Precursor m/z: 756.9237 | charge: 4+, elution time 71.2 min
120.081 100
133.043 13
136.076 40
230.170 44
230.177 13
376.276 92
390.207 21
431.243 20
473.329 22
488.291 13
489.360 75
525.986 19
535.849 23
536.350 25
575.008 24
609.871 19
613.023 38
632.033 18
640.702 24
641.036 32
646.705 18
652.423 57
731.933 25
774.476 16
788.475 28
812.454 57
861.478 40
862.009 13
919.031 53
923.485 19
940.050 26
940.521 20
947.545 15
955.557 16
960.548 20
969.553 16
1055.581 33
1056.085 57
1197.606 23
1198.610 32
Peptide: [TMT6plex]-RFNVDK[TMT6plex]PFIFNTFQC[Carbamidomethyl]YLK[TMT6plex] (prob. 99%)
PTMs: a TMT 6/10/11-plex tag on the N-terminus, a TMT 6/10/11-plex tag on K6, carbamidomethylation on C15 and a TMT 6/10/11-plex tag on K18 | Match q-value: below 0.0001 | Protein: Proline dehydrogenase 1, mitochondrial (Prodh, Q9WU79) | Protein positions: 399-416 | Species: Mus musculus | Precursor neutral mass: 3023.666 Da
Matched peaks:
120.08	F immonium
376.28	y_1+
489.36	y_2+
812.45	y_4+
652.42	y_3+
919.03	b_11++
230.17	whole tag
136.08	Y immonium
861.48	b_5+
613.02	b_11+++
788.48	b_9++
731.93	b_8++
575.01	b_10+++
940.52	y_5+
960.55	b_12-H2O++
431.24	b_5++
923.49	y_5-NH3+
525.99	b_9+++
609.87	b_6++
646.71	b_12+++
969.55	b_12++
862.01	b_10++
488.29	b_8+++
133.04	C(cam) immonium

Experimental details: Sample origin: Mus musculus. Digestion protease: trypsin. Setup: Orbitrap Exploris 240, HCD.